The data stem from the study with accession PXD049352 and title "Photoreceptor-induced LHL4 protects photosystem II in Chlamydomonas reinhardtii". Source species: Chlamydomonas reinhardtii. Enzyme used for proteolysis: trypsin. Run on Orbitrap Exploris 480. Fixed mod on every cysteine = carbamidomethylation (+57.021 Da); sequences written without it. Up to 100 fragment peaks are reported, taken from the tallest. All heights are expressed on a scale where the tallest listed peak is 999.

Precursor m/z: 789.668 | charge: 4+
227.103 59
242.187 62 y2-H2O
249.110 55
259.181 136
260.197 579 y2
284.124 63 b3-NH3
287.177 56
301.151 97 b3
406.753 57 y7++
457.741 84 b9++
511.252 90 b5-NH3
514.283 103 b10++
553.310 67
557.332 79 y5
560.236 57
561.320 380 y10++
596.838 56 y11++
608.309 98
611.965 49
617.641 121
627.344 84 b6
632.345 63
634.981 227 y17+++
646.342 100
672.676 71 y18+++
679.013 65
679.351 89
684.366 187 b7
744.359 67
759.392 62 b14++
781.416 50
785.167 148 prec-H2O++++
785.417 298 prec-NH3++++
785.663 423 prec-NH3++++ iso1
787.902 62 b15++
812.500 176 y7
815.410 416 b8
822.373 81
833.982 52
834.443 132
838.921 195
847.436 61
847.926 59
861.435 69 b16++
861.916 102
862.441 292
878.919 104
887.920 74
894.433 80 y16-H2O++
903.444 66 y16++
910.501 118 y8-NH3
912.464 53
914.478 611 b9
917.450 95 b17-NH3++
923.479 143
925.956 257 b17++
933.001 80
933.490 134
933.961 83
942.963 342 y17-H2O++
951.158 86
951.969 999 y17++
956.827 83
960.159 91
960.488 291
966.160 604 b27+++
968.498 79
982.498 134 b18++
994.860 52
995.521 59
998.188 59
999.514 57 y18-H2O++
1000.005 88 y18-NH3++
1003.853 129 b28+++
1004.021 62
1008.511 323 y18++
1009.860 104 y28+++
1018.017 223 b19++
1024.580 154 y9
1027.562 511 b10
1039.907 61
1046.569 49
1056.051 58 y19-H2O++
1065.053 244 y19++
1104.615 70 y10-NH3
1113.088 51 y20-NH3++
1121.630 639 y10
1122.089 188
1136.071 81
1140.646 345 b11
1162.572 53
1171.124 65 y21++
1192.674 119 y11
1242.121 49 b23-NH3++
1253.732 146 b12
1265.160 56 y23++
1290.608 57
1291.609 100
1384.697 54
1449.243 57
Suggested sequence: KGDLNVGMVLILPEGFELAPPDRVPAEIK, carrying a calcium ion in place of two protons (+37.947 Da) at an undetermined site
Posterior probability: 0.90
Species: Chlamydomonas reinhardtii